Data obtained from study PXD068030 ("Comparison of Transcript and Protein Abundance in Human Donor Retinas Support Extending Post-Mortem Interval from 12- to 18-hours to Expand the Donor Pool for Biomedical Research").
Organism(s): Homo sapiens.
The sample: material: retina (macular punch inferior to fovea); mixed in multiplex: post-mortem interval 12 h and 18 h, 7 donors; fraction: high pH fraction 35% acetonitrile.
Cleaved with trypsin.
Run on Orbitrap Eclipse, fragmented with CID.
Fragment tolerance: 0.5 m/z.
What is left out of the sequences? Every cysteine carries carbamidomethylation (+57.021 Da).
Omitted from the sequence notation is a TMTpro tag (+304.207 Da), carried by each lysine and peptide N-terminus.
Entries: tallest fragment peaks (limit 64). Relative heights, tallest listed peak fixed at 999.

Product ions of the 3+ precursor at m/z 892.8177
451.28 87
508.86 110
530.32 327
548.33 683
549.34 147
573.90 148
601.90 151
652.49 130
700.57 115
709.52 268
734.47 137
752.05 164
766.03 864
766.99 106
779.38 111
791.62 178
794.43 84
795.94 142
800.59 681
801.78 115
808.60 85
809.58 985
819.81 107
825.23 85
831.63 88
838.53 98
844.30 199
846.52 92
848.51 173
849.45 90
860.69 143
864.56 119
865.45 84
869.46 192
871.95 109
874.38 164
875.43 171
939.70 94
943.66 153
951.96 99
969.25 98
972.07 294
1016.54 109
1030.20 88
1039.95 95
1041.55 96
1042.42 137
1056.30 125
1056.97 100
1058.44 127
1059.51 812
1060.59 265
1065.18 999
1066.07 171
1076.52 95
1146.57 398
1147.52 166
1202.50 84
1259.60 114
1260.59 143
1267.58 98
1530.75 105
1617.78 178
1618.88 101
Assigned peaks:
y1 451.28
b6^2 508.86
y2-H2O or y8^2 530.32
y2 548.33
y2 isotope 549.34
y9^2 573.90
b7^2 601.90
b8^2 652.49
b9-H2O^2 700.57
b9^2 709.52
y4 734.47
b10^2 766.03
b11-H2O^2 800.59
b11^2 809.58
y6 848.51
y6 isotope 849.45
b5 869.46
b14^2 943.66
b15^2 972.07
b6 1016.54
y8-H2O 1041.55
y8 1059.51
y8 isotope 1060.59
b17^2 1065.18
y9 1146.57
y9 isotope 1147.52
b7 1202.50
y10 1259.60
b10 1530.75
b11 1617.78
b11 isotope 1618.88
Proposed sequence: INHSIFWTNLSPNGGGEPK (almost certain, 99%)
Formula: C109[13C]14H188N28[15N]4O34; Monoisotopic mass: 2675.4317 Da; Precursor error: -0.2 ppm; Matched intensity: 70%; Bonds covered: 12 of 18; Specificity: one end was not made by the enzyme; Order taken from the database: I1-I5, P12-N13, G16-E17